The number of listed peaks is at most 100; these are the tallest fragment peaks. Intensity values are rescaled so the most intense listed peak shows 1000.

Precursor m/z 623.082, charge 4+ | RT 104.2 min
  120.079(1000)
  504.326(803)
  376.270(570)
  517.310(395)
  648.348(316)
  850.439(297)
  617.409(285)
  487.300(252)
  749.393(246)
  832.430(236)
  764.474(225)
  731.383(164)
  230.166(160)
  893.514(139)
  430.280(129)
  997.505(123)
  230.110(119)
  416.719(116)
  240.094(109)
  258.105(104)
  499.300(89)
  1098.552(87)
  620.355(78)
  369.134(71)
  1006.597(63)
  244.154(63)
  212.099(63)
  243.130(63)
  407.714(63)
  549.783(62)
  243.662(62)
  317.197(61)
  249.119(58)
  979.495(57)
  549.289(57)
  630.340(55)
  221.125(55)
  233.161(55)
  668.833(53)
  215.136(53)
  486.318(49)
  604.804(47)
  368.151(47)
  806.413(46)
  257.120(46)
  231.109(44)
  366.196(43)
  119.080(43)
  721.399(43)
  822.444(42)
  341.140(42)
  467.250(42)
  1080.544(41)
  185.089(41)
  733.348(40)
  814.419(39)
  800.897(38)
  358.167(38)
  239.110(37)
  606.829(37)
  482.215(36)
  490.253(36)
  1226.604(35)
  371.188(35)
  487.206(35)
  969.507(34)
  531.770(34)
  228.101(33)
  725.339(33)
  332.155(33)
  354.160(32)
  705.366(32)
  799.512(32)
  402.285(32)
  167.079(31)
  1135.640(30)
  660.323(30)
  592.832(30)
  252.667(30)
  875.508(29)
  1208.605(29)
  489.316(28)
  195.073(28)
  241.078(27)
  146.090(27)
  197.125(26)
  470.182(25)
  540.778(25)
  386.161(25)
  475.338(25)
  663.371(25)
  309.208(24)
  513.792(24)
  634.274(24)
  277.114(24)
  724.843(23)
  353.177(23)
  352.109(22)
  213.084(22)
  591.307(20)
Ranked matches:
1. [TMT6plex]-SISMTTFTQQEIEFLQK[TMT6plex]: 99%
Modifications: a TMT 6/10/11-plex tag on the N-terminus and a TMT 6/10/11-plex tag on K17; Molecular formula: C106[13C]8H183N23[15N]2O34S; Matched intensity: 80%; Bonds covered: 16 of 16; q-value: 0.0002; Source protein: Arf-GAP domain and FG repeat-containing protein 1 (Agfg1, Q8K2K6); Location: 67-83; Species: Mus musculus; Measured neutral mass: 2488.299 Da
Fragment assignments:
ion	m/z
imm. F	120.079
int TQ-H2O	212.099
int EI-CO	215.136
int TF-CO	221.125
int TQ	230.110
tag ion	230.166
int TF-H2O	231.109
int QE-H2O	240.094
int EI	243.130
y2-NH3++	244.154
int TF	249.119
y2++	252.667
int QQ	257.120
int QE	258.105
int EF	277.114
y3++	309.208
b1	317.197
int QEI-H2O	353.177
int TQQ	358.167
int QQE-H2O	368.151
int QEI	371.188
y1	376.270
int QQE	386.161
a2	402.285
b2	430.280
y2-H2O	486.318
int TQQE	487.206
y2-NH3	487.300
a3	489.316
b3-H2O	499.300
y2	504.326
b3	517.310
y3	617.409
a4	620.355
b4-H2O	630.340
b4	648.348
a5	721.399
b5-H2O	731.383
b5	749.393
y4	764.474
a6	822.444
b6-H2O	832.430
b6	850.439
y5-H2O	875.508
y5	893.514
a7	969.507
b7-H2O	979.495
b7	997.505
y6	1006.597
b8-H2O	1080.544
b8	1098.552
y7	1135.640
b9-H2O	1208.605
b9	1226.604

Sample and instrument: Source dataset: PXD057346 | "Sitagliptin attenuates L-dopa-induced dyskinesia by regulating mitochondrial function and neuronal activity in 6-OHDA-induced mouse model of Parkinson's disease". The origin of the sample is Mus musculus. Conditions of this sample: run type: fraction series; material: striatum; mixed conditions: vehicle + L-dopa and sitagliptin + L-dopa; fraction: fraction 11. The protease used was trypsin. Spectra were recorded on Orbitrap Exploris 240 using HCD fragmentation.